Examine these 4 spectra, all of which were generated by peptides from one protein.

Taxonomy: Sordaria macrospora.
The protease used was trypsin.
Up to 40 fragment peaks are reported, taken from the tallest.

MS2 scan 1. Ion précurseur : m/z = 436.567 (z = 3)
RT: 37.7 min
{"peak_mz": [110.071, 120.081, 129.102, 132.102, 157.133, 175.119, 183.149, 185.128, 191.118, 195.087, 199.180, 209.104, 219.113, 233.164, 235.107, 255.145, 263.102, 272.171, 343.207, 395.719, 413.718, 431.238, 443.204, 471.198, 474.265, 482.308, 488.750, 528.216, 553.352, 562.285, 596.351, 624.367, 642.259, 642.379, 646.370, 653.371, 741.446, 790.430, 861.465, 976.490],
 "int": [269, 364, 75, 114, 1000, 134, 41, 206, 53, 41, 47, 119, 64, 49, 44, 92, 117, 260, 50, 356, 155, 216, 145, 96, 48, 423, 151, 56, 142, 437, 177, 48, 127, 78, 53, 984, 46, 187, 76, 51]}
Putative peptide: ALFDAHGNPIPR, secure
Marked peaks: immonium H (110.07); immonium F (120.08); a2 (157.13); y1 (175.12); b2 (185.13); internal HG (195.09); internal AH (209.10); internal FD-CO (235.11); y2-NH3 (255.15); internal FD (263.10); y2 (272.17); y7 2+ (395.72); y8 2+ (431.24); internal FDAH (471.20); y4 (482.31); y9 2+ (488.75); y10 2+ (562.29); y5 (596.35); y6 (653.37); y7 (790.43); y8 (861.47); y9 (976.49)

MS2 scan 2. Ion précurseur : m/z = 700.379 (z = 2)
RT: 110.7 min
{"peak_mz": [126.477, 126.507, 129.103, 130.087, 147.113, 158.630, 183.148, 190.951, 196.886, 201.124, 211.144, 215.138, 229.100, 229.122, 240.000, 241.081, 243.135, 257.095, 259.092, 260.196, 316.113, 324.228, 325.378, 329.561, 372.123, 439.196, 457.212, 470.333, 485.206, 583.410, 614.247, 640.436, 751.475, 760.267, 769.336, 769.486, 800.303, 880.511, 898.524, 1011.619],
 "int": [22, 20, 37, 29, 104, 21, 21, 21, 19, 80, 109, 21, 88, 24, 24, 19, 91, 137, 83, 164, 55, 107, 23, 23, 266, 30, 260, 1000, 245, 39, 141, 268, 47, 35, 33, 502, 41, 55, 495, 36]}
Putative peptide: C[Carbamidomethyl]IDLEEGIPLLK, secure
Marked peaks: y1-H2O (129.10); y1-NH3 (130.09); y1 (147.11); internal IP-CO (183.15); internal IP (211.14); internal LE-CO (215.14); internal EE-H2O (241.08); internal LE (243.14); internal EE (259.09); y2 (260.20); internal EEG (316.11); internal IPL (324.23); y4 (470.33); y5 (583.41); y6 (640.44); y7-H2O (751.48); y7 (769.49); y8-H2O (880.51); y8 (898.52); y9 (1011.62)

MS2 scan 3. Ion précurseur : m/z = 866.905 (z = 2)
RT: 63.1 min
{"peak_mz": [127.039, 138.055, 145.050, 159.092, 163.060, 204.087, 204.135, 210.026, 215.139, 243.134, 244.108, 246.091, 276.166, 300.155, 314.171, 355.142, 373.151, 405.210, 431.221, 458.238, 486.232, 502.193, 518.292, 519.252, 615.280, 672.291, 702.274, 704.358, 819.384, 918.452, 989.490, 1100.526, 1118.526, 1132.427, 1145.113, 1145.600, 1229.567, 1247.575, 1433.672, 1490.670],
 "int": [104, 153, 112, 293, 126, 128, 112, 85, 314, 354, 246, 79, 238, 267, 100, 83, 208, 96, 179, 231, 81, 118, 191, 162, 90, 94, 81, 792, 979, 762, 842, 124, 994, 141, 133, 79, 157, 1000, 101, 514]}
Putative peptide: IEGWEEAVDGELETR, secure
Marked peaks: immonium W (159.09); a2 (215.14); b2 (243.13); internal GW (244.11); y2 (276.17); b3 (300.16); internal EGW-H2O (355.14); internal EGW (373.15); y3 (405.21); a4 (458.24); b4 (486.23); internal EGWE (502.19); y4 (518.29); b5 (615.28); y6 (704.36); y7 (819.38); y8 (918.45); y9 (989.49); y10-H2O (1100.53); y10 (1118.53); y11-H2O (1229.57); y11 (1247.58); y13 (1490.67)

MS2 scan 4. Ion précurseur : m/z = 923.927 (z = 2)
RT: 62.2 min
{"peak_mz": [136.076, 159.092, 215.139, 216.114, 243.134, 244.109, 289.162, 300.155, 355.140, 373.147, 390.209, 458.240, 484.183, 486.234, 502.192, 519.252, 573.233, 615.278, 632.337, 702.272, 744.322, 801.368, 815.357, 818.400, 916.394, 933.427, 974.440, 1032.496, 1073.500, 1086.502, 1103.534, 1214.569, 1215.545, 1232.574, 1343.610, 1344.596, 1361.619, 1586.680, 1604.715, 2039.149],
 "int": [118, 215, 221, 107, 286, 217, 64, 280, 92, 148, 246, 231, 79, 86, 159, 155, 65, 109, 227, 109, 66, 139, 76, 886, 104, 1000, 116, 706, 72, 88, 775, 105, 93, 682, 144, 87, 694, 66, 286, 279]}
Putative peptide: IEGWEEAVDGELETRN, secure
Marked peaks: immonium W (159.09); a2 (215.14); internal GW-CO (216.11); b2 (243.13); internal GW (244.11); y2 (289.16); b3 (300.16); y3 (390.21); a4 (458.24); b4 (486.23); internal EGWE (502.19); y4 (519.25); b5 (615.28); y5 (632.34); b6 (744.32); y7-NH3 (801.37); b7 (815.36); y7 (818.40); y8-NH3 (916.39); y8 (933.43); y9 (1032.50); y10-NH3 (1086.50); y10 (1103.53); y11-H2O (1214.57); y11-NH3 (1215.55); y11 (1232.57); y12-H2O (1343.61); y12-NH3 (1344.60); y12 (1361.62); y14 (1604.72)

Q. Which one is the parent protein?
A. Uncharacterized protein (SMACR_00736, A0A8S9A4V8).

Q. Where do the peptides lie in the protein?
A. CIDLEEGIPLLK (245-256), ALFDAHGNPIPR (335-346), IEGWEEAVDGELETR (357-371), IEGWEEAVDGELETRN (357-372).

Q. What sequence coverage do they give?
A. Coverage: 40 of 372 residues, 11%.